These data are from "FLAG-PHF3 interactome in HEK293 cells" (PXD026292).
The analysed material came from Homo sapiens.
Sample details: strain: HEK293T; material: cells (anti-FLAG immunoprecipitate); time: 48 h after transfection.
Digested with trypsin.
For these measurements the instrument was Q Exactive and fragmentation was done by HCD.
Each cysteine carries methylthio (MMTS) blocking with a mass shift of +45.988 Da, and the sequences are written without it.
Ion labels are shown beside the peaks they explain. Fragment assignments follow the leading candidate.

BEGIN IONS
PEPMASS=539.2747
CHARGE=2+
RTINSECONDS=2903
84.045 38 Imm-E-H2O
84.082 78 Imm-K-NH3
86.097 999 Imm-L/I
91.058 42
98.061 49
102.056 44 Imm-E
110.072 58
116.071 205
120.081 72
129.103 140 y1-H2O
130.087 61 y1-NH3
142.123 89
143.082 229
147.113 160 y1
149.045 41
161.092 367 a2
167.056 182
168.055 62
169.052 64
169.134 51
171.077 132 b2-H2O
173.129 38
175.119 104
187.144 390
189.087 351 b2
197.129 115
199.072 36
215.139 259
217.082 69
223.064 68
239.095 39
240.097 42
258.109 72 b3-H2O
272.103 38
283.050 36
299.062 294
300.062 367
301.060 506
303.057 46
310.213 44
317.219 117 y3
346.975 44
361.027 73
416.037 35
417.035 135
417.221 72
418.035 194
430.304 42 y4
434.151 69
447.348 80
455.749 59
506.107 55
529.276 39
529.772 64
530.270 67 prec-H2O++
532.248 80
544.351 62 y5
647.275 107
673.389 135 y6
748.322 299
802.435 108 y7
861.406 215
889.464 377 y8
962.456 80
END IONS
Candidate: STSEENIGIK
ID confidence: near certain
Alternatives: none found
Mods: none; Calculated mass: 1076.5350 Da; Mass error: -0.1 ppm; Bond coverage: 7 of 9; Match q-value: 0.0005; Stretches of unproven order: S1-T2, G8-I9